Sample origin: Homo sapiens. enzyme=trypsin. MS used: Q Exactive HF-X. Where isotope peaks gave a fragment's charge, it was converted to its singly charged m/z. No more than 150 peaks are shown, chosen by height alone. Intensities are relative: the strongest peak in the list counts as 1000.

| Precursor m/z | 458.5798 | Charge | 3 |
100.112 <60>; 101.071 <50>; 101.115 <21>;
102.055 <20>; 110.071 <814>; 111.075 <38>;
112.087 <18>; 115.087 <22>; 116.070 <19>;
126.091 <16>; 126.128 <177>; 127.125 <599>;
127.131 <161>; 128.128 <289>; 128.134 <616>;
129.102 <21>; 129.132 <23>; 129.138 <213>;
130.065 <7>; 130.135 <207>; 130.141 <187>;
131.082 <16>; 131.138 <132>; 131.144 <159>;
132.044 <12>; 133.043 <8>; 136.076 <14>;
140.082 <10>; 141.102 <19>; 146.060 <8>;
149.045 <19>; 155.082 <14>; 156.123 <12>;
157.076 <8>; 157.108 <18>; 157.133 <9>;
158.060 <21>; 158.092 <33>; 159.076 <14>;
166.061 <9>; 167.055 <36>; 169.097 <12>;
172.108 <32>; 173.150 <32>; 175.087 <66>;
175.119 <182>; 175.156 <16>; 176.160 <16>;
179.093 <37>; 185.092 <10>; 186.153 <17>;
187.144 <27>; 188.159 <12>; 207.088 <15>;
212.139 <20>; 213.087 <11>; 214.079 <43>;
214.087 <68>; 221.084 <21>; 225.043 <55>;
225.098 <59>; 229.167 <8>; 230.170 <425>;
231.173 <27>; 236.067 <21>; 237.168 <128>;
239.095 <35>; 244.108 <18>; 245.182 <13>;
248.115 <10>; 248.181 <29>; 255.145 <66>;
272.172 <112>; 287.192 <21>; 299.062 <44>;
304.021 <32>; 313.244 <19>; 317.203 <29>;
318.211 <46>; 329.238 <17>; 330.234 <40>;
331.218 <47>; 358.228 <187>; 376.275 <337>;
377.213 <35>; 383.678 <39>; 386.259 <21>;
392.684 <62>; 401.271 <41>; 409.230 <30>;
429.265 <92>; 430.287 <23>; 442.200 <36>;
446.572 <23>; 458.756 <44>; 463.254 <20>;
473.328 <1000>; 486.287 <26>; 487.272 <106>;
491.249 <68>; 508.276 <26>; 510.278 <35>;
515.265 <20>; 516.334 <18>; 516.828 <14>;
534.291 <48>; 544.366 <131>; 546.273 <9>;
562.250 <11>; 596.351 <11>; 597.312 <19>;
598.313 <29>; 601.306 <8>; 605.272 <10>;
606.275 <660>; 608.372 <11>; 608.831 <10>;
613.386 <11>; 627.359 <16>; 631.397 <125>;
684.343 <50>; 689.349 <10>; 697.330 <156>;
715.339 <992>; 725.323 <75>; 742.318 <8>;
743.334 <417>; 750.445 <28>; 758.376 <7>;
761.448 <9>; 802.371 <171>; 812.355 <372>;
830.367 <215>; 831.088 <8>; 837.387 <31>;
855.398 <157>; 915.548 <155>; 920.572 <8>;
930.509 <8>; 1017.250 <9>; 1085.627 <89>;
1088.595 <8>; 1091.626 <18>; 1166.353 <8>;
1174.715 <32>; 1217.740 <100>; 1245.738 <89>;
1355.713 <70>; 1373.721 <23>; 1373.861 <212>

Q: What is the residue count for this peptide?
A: A total of 8 residues.

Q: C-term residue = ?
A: Lysine, K.

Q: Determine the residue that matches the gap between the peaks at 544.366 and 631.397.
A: That is a gap of 87.031, so it matches serine (S) (residue mass 87.032).

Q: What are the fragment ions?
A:
376.275  y1 +K(tmt)
473.328  y2 +P
237.168  y2^2
544.366  y3 +A
631.397  y4 +S
331.218  b1 +(tmt)-T
491.249  b2 +C(cam)
606.275  b3 +D
743.334  b4 +H
830.367  b5 +S
613.386  y4-H2O
750.445  y5-H2O
725.323  b4-H2O
812.355  b5-H2O
442.200  b6-H2O^2
463.254  a2
715.339  a4
802.371  a5
1373.721  prec
131.082  SA-CO internal
141.102  AP-CO internal
159.076  SA internal
169.097  AP internal
207.088  HS-H2O internal
225.098  HS internal
110.071  immonium H
133.043  immonium C(cam)
230.170  whole tag
126.128  reporter
127.125  reporter
127.131  reporter
128.128  reporter
128.134  reporter
129.132  reporter
129.138  reporter
130.135  reporter
130.141  reporter
131.138  reporter
131.144  reporter
111.075  immonium H iso1
231.173  whole tag iso1

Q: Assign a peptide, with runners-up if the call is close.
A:
1. (tmt)-TC(cam)DHSAPK(tmt) [0.99]